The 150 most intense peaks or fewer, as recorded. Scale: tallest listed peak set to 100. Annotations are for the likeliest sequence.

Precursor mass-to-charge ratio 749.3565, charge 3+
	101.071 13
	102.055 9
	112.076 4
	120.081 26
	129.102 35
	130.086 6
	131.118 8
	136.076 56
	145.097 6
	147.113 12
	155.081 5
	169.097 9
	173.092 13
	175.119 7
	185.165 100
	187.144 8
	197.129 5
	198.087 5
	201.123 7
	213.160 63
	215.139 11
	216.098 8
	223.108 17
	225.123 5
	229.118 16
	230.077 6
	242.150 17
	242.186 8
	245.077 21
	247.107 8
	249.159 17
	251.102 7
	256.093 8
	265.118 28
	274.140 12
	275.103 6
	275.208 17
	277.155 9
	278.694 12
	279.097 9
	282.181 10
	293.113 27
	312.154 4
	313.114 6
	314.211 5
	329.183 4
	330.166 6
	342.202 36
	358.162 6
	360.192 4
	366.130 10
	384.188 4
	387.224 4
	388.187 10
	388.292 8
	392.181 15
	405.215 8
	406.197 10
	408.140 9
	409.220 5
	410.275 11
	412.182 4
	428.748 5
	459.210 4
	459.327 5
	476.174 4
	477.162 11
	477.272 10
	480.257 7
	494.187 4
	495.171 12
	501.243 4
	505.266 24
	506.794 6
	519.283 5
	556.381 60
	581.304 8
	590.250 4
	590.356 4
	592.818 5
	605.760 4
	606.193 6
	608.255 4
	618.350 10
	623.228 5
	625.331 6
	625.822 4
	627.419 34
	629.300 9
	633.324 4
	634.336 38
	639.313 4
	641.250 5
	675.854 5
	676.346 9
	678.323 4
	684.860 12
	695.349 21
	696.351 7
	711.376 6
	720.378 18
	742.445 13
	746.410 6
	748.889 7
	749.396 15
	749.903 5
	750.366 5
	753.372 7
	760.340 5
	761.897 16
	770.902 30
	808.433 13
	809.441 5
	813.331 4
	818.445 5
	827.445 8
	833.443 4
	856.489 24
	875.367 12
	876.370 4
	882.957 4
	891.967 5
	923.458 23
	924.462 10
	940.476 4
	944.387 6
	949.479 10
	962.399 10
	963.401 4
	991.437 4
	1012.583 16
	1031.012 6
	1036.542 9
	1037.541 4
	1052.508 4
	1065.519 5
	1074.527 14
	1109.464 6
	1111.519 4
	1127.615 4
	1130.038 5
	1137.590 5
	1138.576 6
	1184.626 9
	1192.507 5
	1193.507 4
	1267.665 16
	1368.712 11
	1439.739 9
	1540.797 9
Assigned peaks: 175.119 y1 +R, 409.220 y3 +YA, 480.257 y4 +A, 581.304 y5 +T, 695.349 y6 +N, 808.433 y7 +I, 923.458 y8 +D, 1036.542 y9 +L, 1137.590 y10 +T, 501.243 b4, 629.300 b5 +Q, 760.340 b6 +M, 875.367 b7 +D, 962.399 b8 +S, 1109.464 b9 +F, 605.760 b10++ +T, 678.323 y6-NH3, 944.387 b8-H2O, 1192.507 b10-H2O, 101.071 Imm-Q, 102.055 Imm-E, 120.081 Imm-F, 136.076 Imm-Y, 696.351 y6 iso1, 809.441 y7 iso1, 876.370 b7 iso1, 924.462 y8 iso1, 963.401 b8 iso1, 1037.541 y9 iso1, 1193.507 b10-H2O iso1
Best match: RSQEQMDSFTLDINTAYAR (0.99)
Modified residues: none
Molecular formula: C94H148N28O34S
Monoisotopic mass: 2245.0433 Da
Backbone bonds with an ion: 14 of 18
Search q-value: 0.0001
Protein's organism: Mus musculus
Precursor neutral mass: 2245.048 Da

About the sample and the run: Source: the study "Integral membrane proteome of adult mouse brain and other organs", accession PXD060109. The sample derives from Mus musculus. Experimental condition: genotype: wild type; material: skeletal muscle; extract: integral membrane fraction (carbonate-extracted); time: adult. Protease for the digest: trypsin.